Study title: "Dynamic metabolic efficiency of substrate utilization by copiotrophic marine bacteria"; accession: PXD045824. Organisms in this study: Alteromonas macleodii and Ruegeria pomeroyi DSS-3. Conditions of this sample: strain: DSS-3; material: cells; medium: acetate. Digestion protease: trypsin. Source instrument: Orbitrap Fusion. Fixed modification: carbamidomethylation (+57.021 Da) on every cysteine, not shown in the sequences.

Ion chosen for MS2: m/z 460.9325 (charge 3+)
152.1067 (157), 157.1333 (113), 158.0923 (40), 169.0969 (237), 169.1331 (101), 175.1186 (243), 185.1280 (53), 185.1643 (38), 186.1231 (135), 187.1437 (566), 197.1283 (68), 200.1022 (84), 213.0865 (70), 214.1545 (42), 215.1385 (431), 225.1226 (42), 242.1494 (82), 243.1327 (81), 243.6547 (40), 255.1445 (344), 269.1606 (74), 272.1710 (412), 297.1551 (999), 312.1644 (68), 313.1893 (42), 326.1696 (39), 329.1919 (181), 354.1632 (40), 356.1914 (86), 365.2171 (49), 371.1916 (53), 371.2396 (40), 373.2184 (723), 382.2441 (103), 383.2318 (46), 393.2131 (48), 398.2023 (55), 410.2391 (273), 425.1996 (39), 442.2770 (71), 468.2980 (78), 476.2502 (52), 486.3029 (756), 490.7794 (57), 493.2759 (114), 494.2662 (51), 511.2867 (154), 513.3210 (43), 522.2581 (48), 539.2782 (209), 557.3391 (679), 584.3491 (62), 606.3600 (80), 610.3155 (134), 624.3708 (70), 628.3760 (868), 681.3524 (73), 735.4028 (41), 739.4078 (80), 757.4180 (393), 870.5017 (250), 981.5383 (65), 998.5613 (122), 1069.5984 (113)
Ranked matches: {"LTPAQLEAAITPR": 0.99}
Modified residues: none | Mass error: -1.2 ppm | Bonds covered: 11 of 12 | Taxon: Ruegeria pomeroyi | Neutral mass: 1379.776 Da | Order not fixed by the main ion series: L1-T2
Peak assignments: 157.13: int. AI-CO | 158.09: y1-NH3 | 169.10: int. PA | 175.12: y1 | 185.13: int. AI | 187.14: a2 | 197.13: b2-H2O | 200.10: int. AQ | 214.15: int. QL-CO | 215.14: b2 | 225.12: int. LE-H2O | 242.15: int. QL | 243.13: int. LE | 243.65: y4^2+ | 255.14: y2-NH3 | 272.17: y2 | 297.16: int. PAQ | 356.19: y3-NH3 | 365.22: b4-H2O | 371.19: int. QLE | 373.22: y3 | 383.23: b4 | 398.20: int. TPAQ | 410.24: int. PAQL | 486.30: y4 | 490.78: y9-H2O^2+ | 493.28: b5-H2O | 511.29: b5 | 539.28: int. PAQLE | 557.34: y5 | 606.36: b6-H2O | 610.32: int. PAQLEA | 624.37: b6 | 628.38: y6 | 735.40: b7-H2O | 739.41: y7-H2O | 757.42: y7 | 870.50: y8 | 981.54: y9-NH3 | 998.56: y9 | 1069.60: y10